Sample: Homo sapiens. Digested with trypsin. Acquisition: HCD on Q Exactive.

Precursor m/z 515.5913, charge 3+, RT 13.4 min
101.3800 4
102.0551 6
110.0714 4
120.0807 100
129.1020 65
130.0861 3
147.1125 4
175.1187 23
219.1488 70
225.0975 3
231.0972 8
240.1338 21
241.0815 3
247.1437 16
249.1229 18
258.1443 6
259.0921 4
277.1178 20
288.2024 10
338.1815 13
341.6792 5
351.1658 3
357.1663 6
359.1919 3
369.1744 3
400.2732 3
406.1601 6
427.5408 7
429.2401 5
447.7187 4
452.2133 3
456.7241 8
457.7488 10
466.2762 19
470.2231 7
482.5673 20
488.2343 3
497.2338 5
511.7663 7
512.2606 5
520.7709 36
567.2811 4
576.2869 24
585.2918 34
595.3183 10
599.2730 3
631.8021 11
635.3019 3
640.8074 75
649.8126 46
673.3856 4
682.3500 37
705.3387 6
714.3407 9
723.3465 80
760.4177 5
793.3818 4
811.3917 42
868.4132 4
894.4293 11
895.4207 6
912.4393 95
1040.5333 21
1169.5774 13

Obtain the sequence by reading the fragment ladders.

The uncharged mass of the precursor at m/z 515.5913 (3+) is 1543.752 Da.

The y series goes from the C-terminus, and its starting value is water plus a proton (19.018):
y1 175.1187: +156.1009 = R
y2 338.1815: +163.0628 = Y
y3 466.2762: +128.0947 = K
y4 595.3183: +129.0421 = E
y5 682.3500: +87.0317 = S
y6 811.3917: +129.0417 = E
y7 912.4393: +101.0476 = T
y8 1040.5333: +128.0940 = K
y9 1169.5774: +129.0441 = E
Taking the last y ion from MH+ leaves 375.18 = an unassigned stretch

Together the steps give [375.18 Da]EKTESEKYR, with each open stretch written as its mass.

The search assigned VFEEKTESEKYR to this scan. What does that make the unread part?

375.18: VFE, 375.179 by calculation
The whole peptide comes to 1543.752 Da, against 1543.752 measured.

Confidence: 0.99
Annotation: {"120.0807": "Imm-F", "912.4393": "y(7)", "723.3465": "y(11)(2+)", "640.8074": "y(10)-H2O(2+)", "219.1488": "a(2)", "649.8126": "y(10)(2+)", "811.3917": "y(6)", "682.3500": "y(5)", "520.7709": "y(8)(2+)", "585.2918": "y(9)(2+)", "576.2869": "y(9)-H2O(2+)", "175.1187": "y(1)", "1040.5333": "y(8)", "240.1338": "internal EK-H2O", "482.5673": "y(11)(3+)", "277.1178": "internal FE", "466.2762": "y(3)", "249.1229": "internal FE-CO", "247.1437": "b(2)", "338.1815": "y(2)", "1169.5774": "y(9)", "894.4293": "y(7)-H2O", "595.3183": "y(4)", "714.3407": "y(11)-H2O(2+)", "456.7241": "y(7)(2+)", "231.0972": "internal TE", "511.7663": "y(8)-H2O(2+)", "895.4207": "y(7)-NH3", "102.0551": "Imm-E", "258.1443": "internal EK", "406.1601": "internal FEE", "341.6792": "y(5)(2+)", "512.2606": "y(8)-NH3(2+)", "793.3818": "y(6)-H2O", "259.0921": "internal EE", "447.7187": "y(7)-H2O(2+)", "488.2343": "internal EEKT", "241.0815": "internal EE-H2O", "359.1919": "internal EKT"}